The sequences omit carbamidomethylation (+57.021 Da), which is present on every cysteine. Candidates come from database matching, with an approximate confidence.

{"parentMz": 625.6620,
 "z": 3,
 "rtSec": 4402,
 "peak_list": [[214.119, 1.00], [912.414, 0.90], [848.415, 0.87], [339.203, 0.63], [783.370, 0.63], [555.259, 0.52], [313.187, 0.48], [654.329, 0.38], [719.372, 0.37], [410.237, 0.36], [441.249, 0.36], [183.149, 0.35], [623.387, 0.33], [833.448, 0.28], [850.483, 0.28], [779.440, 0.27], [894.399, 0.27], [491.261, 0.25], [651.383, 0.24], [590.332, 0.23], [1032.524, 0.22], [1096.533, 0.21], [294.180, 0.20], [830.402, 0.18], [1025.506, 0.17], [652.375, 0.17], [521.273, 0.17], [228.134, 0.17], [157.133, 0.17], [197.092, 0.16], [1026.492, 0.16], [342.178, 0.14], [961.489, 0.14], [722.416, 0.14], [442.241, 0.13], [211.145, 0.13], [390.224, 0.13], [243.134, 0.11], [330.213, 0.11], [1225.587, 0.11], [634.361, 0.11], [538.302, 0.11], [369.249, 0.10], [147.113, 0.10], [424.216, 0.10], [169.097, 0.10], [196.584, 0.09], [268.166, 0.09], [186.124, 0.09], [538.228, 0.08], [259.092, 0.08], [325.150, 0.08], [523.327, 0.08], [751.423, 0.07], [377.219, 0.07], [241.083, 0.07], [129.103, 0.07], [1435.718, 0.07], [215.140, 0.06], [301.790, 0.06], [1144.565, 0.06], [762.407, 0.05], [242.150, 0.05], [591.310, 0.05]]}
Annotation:
129.10 → y1-H2O
147.11 → y1
183.15 → int. PI-CO
186.12 → a2
197.09 → b2-NH3
211.15 → int. PI
214.12 → b2
215.14 → int. IE-CO
228.13 → int. VQ
241.08 → int. EE-H2O
242.15 → int. IQ
243.13 → int. IE
259.09 → int. EE
294.18 → y2
313.19 → b3
339.20 → int. QPI
342.18 → int. NVQ
377.22 → y3-CH4SO
410.24 → int. PIQA
424.22 → b4-NH3
441.25 → b4
491.26 → y4-CH4SO
521.27 → b5-NH3
523.33 → int. PIQAI
538.23 → y4-NH3
538.30 → b5
555.26 → y4
590.33 → y5-CH4SO
623.39 → a6
634.36 → b6-NH3
651.38 → b6
654.33 → y5
719.37 → y6-CH4SO
762.41 → b7-NH3
779.44 → b7
783.37 → y6
833.45 → b8-NH3
848.42 → y7-CH4SO
850.48 → b8
894.40 → y7-H2O
912.41 → y7
1025.51 → y8
1096.53 → y9
Possible peptides:
1. VNVQPIQAIEEVNM[Oxidation]FK | very high
Modified residues: oxidation on M14
Formula: C83H135N21O26S
Monoisotopic mass: 1873.9608 Da
Share of listed intensity explained: 83%
Protein match: Nascent polypeptide-associated complex subunit beta (SMACR_02877, A0A8S8ZTW5)
Residues: 53-68

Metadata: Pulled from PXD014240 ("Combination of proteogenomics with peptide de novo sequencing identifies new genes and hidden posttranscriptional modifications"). Species of origin: Sordaria macrospora. Experimental condition: strain: R19027 (wild type); genotype: wild type; genome: PRJNA391581; material: mycelium; time: 7 days; medium: BMM liquid medium; method: trypsin digestion, pH 8. The protein sample was treated with trypsin for digestion.